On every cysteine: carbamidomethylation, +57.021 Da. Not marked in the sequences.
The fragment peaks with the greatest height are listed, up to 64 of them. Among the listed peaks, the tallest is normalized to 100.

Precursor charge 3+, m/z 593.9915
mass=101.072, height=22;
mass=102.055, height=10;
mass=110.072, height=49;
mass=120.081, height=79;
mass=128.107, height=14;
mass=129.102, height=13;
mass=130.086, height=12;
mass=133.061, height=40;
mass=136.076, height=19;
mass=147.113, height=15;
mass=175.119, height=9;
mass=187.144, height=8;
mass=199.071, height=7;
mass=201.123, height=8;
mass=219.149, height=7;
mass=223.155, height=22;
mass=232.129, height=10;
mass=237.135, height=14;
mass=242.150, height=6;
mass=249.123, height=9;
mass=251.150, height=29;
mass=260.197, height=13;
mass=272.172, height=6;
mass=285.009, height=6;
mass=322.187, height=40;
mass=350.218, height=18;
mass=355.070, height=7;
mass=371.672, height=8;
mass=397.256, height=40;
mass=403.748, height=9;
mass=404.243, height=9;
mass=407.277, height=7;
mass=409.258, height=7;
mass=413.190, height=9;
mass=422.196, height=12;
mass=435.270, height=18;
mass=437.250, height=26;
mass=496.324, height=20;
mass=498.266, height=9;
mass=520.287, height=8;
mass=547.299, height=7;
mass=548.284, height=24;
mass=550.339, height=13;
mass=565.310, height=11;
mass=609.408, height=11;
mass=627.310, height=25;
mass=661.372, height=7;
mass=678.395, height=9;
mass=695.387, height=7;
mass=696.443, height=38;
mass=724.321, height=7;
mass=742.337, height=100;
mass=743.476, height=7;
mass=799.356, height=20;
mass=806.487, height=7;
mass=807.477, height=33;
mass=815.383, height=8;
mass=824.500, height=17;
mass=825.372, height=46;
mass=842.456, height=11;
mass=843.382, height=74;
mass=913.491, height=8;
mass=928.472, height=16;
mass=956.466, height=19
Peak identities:
- b6+, 742.337
- b7+, 843.382
- Imm-H, 110.072
- b7-H2O+, 825.372
- y3+, 397.256
- y6+, 696.443
- y7-NH3+, 807.477
- internal HI, 251.150
- internal SLVH, 437.250
- b5+, 627.310
- internal HI-CO, 223.155
- Imm-Q, 101.072
- y4+, 496.324
- b8+, 956.466
- internal LVH, 350.218
- y7+, 824.500
- a8+, 928.472
- y1+, 147.113
- a1+, 128.107
- internal VH, 237.135
- y2+, 260.197
- y1-H2O+, 129.102
- y1-NH3+, 130.086
- b7++, 422.196
- y5+, 609.408
- Imm-E, 102.055
- y7-NH3++, 404.243
- b7-H2O++, 413.190
- b4+, 498.266
- y7-H2O++, 403.748
- internal SL, 201.123
- b6++, 371.672
- y7-H2O+, 806.487
- b6-H2O+, 724.321
- internal LQ, 242.150
First choice: [Acetyl]-LRDAEDTLQSLVHIK, very high, 99%
Precursor error: +0.0 ppm
Matched intensity: 65%
Cleavages seen: 11 of 14
Source protein: Tektin-3 (TEKT3, Q9BXF9)
Position in protein: 438-452
Organism: Homo sapiens
Order taken from the database: L1-A4

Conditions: organism=Homo sapiens. The sample: material: ejaculated spermatozoa. Proteins were digested with trypsin. Fragmentation | HCD.